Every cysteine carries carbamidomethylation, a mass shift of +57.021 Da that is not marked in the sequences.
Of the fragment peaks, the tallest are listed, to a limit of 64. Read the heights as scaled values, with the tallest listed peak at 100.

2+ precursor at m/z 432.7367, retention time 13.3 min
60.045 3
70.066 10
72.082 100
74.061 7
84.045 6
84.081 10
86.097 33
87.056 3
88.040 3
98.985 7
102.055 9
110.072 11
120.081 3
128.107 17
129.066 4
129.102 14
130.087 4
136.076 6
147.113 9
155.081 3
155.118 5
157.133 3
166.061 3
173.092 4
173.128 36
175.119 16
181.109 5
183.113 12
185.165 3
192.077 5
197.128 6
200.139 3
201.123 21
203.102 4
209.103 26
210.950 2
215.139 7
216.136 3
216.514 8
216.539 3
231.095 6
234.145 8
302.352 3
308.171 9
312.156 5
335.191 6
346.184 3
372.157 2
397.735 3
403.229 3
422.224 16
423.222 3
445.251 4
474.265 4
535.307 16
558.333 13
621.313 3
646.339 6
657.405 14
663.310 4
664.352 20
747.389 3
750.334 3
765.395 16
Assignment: VTEISTSK, probability 99%
Elemental formula: C36H65N9O15
Backbone bonds with an ion: 7 of 7
Source protein: Eukaryotic translation initiation factor 5A (QR46_3766, A0A132NQC6)
Protein's organism: Giardia duodenalis
Order not shown by the fragments: none
Interpreted peaks: 60.045 (immonium S), 72.082 (immonium V), 74.061 (immonium T), 84.045 (immonium E-H2O), 84.081 (immonium K-NH3), 86.097 (immonium L/I), 102.055 (immonium E), 129.102 (y1-H2O+), 130.087 (y1-NH3+), 147.113 (y1+), 173.128 (a2+), 183.113 (b2-H2O+), 201.123 (b2+), 203.102 (y4-NH3++), 216.136 (y2-H2O+), 234.145 (y2+), 312.156 (b3-H2O+), 335.191 (y3+), 422.224 (y4+), 535.307 (y5+), 646.339 (y6-H2O+), 664.352 (y6+), 747.389 (y7-H2O+), 765.395 (y7+)
Probable second peptide in the scan: AHVIVGNR [z=2] - 175.119 (y1+), 209.103 (b2+), 308.171 (b3+), 346.184 (y3+), 445.251 (y4+), 558.333 (y5+), 657.405 (y6+)

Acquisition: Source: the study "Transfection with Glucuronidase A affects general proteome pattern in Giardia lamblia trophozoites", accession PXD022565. Organism: Giardia duodenalis assemblage B. Proteins were cut into peptides with trypsin. Instrument = Q Exactive HF; fragmentation = HCD.